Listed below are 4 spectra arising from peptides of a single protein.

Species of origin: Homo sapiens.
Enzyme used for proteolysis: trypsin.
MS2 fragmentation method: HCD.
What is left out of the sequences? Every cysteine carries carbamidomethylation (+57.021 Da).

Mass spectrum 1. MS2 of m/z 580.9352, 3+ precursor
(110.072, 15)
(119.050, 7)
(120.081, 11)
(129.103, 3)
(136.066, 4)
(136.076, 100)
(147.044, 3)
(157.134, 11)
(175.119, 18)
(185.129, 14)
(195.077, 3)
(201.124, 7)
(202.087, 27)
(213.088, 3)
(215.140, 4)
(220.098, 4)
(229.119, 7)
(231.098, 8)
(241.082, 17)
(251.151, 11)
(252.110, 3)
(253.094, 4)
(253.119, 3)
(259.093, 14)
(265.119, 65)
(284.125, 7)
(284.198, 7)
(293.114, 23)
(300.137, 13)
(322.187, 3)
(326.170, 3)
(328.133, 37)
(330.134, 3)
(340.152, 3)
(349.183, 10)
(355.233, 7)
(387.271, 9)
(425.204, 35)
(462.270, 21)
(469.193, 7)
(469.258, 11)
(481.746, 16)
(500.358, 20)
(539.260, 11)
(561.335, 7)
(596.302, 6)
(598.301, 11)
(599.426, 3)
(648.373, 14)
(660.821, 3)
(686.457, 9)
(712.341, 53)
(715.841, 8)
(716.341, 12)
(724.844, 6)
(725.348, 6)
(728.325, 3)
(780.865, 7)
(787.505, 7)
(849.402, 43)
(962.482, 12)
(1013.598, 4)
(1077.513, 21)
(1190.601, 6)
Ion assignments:
110.072: Imm-H
120.081: Imm-F
136.076: Imm-Y
175.119: y1+
201.124: internal ID-CO
229.119: internal ID
231.098: internal EE-CO
241.082: internal EE-H2O
251.151: internal IH
252.110: internal HN
259.093: internal EE
265.119: a2+
293.114: b2+
322.187: y2+
425.204: y6++
469.258: y3+
481.746: y7++
539.260: y8++
598.301: y4+
712.341: y5+
715.841: y11-H2O++
716.341: y11-NH3++
724.844: y11++
725.348: y11++ M+1
849.402: y6+
962.482: y7+
1077.513: y8+
1190.601: y9+
Call: YEEEIDIHNEFFR (prob. 99%)

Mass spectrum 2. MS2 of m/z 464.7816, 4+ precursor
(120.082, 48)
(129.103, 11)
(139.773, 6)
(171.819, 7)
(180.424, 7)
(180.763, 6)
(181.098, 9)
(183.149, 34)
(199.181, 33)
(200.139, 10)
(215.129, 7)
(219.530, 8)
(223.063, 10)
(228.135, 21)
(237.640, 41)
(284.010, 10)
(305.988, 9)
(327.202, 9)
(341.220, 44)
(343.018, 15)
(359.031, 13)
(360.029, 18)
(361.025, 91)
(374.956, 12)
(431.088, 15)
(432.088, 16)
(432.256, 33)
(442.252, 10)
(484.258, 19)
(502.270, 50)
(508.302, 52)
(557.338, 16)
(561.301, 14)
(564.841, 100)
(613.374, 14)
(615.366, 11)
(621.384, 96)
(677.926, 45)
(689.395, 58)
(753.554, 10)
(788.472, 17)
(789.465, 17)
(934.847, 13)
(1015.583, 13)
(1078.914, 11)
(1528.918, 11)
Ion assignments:
120.082: Imm-F
129.103: y1-H2O+
200.139: internal LN-CO
228.135: internal LN
327.202: internal NLV
341.220: internal ILN
432.256: y3+
484.258: b5-H2O+
502.270: b5+
508.302: y8++
561.301: y4+
564.841: y9++
621.384: y10++
677.926: y11++
689.395: y5+
788.472: y6+
1015.583: y8+
Call: FGSPIIILNLVKEREK (prob. 99%)

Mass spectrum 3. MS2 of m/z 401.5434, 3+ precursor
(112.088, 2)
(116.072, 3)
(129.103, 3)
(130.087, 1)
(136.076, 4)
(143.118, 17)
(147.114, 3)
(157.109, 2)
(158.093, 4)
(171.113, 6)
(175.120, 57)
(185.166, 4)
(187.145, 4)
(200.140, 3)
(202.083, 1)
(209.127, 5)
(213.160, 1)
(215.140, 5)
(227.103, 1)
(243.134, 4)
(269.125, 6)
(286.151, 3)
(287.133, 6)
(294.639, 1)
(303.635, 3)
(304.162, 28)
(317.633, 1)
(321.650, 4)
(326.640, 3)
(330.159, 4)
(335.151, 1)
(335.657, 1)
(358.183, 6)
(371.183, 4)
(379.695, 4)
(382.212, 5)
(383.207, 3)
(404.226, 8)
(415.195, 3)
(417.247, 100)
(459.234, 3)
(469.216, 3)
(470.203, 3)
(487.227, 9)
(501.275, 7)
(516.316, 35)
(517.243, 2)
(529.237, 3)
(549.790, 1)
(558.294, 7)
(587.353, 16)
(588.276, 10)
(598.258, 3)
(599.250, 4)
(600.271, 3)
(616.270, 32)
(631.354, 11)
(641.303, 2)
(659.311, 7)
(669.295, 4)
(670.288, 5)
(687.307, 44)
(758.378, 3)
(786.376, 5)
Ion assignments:
112.088: Imm-R-NH3
143.118: internal AV-CO
157.109: y1-H2O+
158.093: y1-NH3+
171.113: internal AV
175.120: y1+
185.166: internal VL-CO
202.083: b2+
209.127: y3++
213.160: internal VL
215.140: internal LQ(deam)-CO
243.134: internal LQ(deam)
286.151: y2-H2O+
287.133: y2-NH3+
304.162: y2+
335.151: b6-H2O++
358.183: b3+
415.195: internal REE
417.247: y3+
459.234: a4+
469.216: b4-H2O+
470.203: b4-NH3+
487.227: b4+
501.275: y8++
516.316: y4+
529.237: internal NREE
558.294: y9++
587.353: y5+
588.276: a5+
598.258: b5-H2O+
616.270: b5+
659.311: a6+
669.295: b6-H2O+
687.307: b6+
758.378: a7+
786.376: b7+
Call: SNREEAVLQ(deam)R (prob. 99%)

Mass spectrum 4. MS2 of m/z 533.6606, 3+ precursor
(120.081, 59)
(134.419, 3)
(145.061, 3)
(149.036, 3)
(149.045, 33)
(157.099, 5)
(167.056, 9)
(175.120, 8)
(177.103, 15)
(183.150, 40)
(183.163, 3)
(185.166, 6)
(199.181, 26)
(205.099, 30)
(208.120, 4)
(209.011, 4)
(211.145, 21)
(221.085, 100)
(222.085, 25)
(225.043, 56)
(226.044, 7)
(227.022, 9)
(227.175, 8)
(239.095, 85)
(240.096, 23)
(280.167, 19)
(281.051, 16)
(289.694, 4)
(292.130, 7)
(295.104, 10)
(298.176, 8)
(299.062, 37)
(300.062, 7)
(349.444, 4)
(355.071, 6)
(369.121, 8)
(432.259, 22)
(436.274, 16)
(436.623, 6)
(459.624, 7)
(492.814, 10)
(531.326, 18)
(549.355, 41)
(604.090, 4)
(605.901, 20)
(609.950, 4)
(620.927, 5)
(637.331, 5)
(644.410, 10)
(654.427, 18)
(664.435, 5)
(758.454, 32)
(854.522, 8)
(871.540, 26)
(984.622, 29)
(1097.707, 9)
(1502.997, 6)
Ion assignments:
120.081: Imm-F
175.120: y1+
177.103: a2+
205.099: b2+
208.120: y3-NH3++
280.167: internal SPI-H2O
292.130: b3+
298.176: internal SPI
432.259: y3+
436.274: y7++
492.814: y8++
531.326: y4+
549.355: y9++
605.901: y10++
644.410: y5+
654.427: y11++
758.454: y6+
871.540: y7+
984.622: y8+
1097.707: y9+
Call: FGSPIIILNLVKER (prob. 99%)

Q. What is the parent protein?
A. Polyphosphoinositide phosphatase (FIG4, Q92562).

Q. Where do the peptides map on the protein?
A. FGSPIIILNLVKER (368-381), FGSPIIILNLVKEREK (368-383), YEEEIDIHNEFFR (667-679), SNREEAVLQR (730-739).

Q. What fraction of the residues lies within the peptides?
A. They cover 39 of 907 residues (4%).